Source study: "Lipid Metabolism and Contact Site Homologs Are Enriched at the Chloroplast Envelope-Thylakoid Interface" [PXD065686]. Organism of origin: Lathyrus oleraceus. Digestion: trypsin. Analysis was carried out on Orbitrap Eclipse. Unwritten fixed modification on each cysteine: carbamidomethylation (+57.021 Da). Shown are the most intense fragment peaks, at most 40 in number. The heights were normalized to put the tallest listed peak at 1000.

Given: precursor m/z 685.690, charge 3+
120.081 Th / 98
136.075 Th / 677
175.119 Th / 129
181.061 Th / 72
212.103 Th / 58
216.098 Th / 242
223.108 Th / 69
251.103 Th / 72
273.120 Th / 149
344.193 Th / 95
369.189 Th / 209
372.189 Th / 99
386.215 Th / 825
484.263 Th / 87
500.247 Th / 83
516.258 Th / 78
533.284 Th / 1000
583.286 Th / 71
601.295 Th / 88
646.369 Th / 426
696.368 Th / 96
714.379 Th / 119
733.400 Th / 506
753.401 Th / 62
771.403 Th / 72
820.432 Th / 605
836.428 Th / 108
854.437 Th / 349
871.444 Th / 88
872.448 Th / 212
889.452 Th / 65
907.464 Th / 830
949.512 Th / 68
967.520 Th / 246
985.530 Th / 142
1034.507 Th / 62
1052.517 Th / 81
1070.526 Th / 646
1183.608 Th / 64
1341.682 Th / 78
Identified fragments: y4+ at 533.284 | y8+ at 907.464 | y3+ at 386.215 | Y immonium at 136.075 | y9+ at 1070.526 | y7+ at 820.432 | y6+ at 733.400 | y5+ at 646.369 | b9-H2O+ at 854.437 | b10-H2O+ at 967.520 | b2+ at 216.098 | b9+ at 872.448 | y3-NH3+ at 369.189 | b3+ at 273.120 | b10+ at 985.530 | y1+ at 175.119 | b7+ at 714.379 | b4+ at 372.189 | F immonium at 120.081 | b7-H2O+ at 696.368 | a4+ at 344.193 | b6+ at 601.295 | b5+ at 500.247 | y9-H2O+ at 1052.517 | y4-NH3+ at 516.258 | y12+ at 1341.682 | b8+ at 771.403 | int YS at 251.103 | b6-H2O+ at 583.286 | int YS-CO at 223.108 | y8-H2O+ at 889.452 | y10+ at 1183.608 | int PN at 212.103
Top hit: SQGVQTLGTIYSSSLFPNR
Confidence: 99%
Mods: none; Calculated mass: 2054.0433 Da; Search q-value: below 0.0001; Protein match: Protoporphyrinogen oxidase (KIW84_064321, A0A9D5A5Z7); Position in protein: 405-423; Organism: Pisum sativum